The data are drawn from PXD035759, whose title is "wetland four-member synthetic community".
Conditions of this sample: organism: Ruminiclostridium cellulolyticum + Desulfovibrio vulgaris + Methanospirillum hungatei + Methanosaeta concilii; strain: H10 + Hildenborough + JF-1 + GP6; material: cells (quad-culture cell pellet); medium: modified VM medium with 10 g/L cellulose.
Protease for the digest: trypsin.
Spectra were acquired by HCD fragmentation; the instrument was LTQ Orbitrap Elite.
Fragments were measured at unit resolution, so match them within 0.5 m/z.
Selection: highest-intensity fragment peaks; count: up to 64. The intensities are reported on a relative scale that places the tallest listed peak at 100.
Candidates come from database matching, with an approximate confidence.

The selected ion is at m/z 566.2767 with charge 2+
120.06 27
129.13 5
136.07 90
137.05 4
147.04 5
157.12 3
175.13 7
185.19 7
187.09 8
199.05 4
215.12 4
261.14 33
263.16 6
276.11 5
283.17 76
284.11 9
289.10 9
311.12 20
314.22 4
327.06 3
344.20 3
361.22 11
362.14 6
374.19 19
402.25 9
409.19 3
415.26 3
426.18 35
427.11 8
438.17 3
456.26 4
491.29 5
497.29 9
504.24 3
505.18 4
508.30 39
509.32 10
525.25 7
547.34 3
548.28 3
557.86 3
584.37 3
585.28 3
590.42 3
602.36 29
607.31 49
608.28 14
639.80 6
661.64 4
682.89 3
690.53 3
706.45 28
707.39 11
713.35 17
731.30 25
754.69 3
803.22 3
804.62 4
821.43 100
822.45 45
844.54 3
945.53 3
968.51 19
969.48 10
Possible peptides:
  YFDVVFGER, probability 0.99
Modifications: none
Molecular formula: C54H74N12O15
Calculated mass: 1130.5397 Da
Precursor error: -0.7 ppm
Matched intensity: 60%
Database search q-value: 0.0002
Protein: HAD-superfamily hydrolase, subfamily IA, variant 3 (Ccel_2097, B8I409)
Precursor neutral mass: 1130.539 Da
Residues whose order the peaks leave open: G7-E8
Peak assignments:
120.06  Imm-F
157.12  y1-18
175.13  y1
283.17  a2
311.12  b2
344.20  y3-17
361.22  y3
402.25  y7-18^2
426.18  b3
427.11  b3+i
491.29  y4-17
497.29  a4
508.30  y4
509.32  y4+i
525.25  b4
607.31  y5
608.28  y5+i
706.45  y6
707.39  y6+i
821.43  y7
822.45  y7+i
968.51  y8
969.48  y8+i